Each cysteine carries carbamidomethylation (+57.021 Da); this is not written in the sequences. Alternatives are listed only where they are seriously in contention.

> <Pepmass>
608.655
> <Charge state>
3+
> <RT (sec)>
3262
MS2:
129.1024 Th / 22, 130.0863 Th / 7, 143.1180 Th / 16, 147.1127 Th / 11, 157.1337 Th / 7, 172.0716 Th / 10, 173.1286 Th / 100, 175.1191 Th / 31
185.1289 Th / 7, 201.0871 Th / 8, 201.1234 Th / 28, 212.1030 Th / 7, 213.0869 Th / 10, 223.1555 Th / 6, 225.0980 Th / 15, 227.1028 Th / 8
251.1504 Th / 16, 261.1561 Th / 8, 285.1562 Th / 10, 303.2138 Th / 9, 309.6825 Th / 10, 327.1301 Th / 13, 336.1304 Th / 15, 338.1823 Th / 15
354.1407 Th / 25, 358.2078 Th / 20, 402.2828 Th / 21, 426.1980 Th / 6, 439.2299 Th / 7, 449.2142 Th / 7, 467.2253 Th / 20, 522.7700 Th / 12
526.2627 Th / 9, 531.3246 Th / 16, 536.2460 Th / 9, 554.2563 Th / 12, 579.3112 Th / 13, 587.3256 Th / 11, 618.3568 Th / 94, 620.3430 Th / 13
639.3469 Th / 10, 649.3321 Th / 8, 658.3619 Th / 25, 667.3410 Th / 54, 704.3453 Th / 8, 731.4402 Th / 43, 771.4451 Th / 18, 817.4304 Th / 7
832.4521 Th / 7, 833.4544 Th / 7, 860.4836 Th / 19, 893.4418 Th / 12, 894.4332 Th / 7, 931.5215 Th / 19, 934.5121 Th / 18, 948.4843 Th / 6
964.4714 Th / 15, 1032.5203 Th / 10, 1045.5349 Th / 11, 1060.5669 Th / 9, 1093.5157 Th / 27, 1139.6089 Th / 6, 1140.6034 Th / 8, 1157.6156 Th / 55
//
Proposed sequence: SLESHLPEAELSEVKR
P(correct): 95%
PTMs: none
Source protein: Beta-ureidopropionase (upb1, A0A8C4EA78)
Stretches of unproven order: S1-L2, E3-H5
Fragment ions: 173.1286 a2, 618.3568 y5, 1157.6156 y10, 667.3410 b6, 731.4402 y6, 175.1191 y1, 201.1234 b2, 1093.5157 b10, 354.1407 internal ESH, 402.2828 y3, 467.2253 internal LESH, 860.4836 y7, 931.5215 y8, 531.3246 y4, 251.1504 internal HL, 964.4714 b9, 225.0980 internal SH, 338.1823 internal SHL, 336.1304 internal ESH-H2O, 579.3112 y10++, 554.2563 b5, 893.4418 b8, 309.6825 y5++, 639.3469 a6, 536.2460 b5-H2O, 303.2138 y2, 1060.5669 y9, 526.2627 a5, 649.3321 b6-H2O, 1140.6034 y10-H2O 13C, 227.1028 internal PE, 201.0871 internal EA, 223.1555 internal HL-CO, 1139.6089 y10-H2O

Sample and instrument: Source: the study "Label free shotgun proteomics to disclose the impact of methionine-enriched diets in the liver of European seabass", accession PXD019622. The analysed material came from Dicentrarchus labrax. Recorded for this sample: material: liver; time: 85 days of feeding. The digestion used trypsin. Instrument | Q Exactive.